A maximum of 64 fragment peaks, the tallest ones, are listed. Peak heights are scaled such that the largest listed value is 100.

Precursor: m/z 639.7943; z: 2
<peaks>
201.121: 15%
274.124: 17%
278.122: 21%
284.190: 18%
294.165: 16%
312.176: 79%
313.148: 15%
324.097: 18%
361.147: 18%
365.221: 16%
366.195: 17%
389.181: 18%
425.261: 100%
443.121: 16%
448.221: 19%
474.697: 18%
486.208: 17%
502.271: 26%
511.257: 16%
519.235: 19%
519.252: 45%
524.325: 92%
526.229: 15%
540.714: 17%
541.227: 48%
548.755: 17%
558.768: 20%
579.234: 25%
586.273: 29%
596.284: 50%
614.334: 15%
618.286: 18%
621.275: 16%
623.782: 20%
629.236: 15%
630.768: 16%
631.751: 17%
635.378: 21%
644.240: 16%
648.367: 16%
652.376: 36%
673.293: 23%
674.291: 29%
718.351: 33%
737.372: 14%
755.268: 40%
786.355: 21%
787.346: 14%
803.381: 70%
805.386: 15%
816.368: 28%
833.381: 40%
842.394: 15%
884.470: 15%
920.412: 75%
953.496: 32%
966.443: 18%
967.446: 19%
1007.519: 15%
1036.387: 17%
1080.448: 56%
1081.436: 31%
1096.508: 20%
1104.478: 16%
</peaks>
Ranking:
- SPQYC[+47.9847]QVIHR (fairly high, 90%)
Modified residues: trioxidation on C5
Molecular formula: C53H83N17O18S
Monoisotopic mass: 1277.5823 Da
Intensity explained: 35%
Bonds covered: 8 of 9
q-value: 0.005
Identified fragments: y2-H2O+ 294.17 | y2+ 312.18 | b3+ 313.15 | internal PQY 389.18 | y3+ 425.26 | internal QYC[+47.9847] 443.12 | y4+ 524.33 | y9++ 596.28 | y5+ 652.38 | b6+ 755.27 | y6-NH3+ 786.36 | y6+ 803.38 | y7+ 966.44 | y7+ isotope 967.45 | b9+ 1104.48

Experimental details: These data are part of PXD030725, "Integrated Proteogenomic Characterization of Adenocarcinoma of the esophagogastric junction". Derived from Homo sapiens. The sample: material: esophagogastric junction tissue. Enzyme used for proteolysis: trypsin. Source instrument: autoflex.